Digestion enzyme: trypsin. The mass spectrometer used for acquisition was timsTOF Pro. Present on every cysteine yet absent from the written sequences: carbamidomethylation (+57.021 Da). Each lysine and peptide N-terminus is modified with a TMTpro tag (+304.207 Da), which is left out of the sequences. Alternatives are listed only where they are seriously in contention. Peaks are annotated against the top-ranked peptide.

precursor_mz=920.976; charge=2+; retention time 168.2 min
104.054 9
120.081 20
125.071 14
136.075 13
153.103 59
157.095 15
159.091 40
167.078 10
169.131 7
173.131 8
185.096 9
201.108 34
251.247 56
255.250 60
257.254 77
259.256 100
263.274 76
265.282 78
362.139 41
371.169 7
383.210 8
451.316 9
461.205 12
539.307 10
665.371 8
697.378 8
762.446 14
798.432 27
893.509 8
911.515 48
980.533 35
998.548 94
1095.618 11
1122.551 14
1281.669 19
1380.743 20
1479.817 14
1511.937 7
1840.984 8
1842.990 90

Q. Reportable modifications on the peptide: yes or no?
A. No reportable modification.

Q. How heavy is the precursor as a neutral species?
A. Multiplying (m/z − 1.00728) by 2 gives a neutral mass of 1839.937 Da.

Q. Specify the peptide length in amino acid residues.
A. Residue count: 14.

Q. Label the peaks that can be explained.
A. [(362.139, "y3"), (461.205, "y4"), (539.307, "b2"), (697.378, "b4"), (798.432, "b5"), (911.515, "b6"), (998.548, "b7"), (1095.618, "b8"), (1281.669, "b9"), (1380.743, "b10"), (1479.817, "b11"), (893.509, "b6-18"), (980.533, "b7-18"), (371.169, "internal-SPW"), (383.210, "internal-PWV"), (104.054, "imm(M)"), (120.081, "imm(F)"), (159.091, "imm(W)")]

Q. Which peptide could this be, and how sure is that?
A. SFGTTISPWVVPMD (prob. 99%)

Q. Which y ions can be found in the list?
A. y3 and y4.

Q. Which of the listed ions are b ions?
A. b2, b4, b5, b6, b7, b8, b9, b10 and b11.

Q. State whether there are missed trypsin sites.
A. There are none.

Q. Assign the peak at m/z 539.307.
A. m/z 539.307 is assigned as b2, that is, the first 2 residues (SF), charge 1+.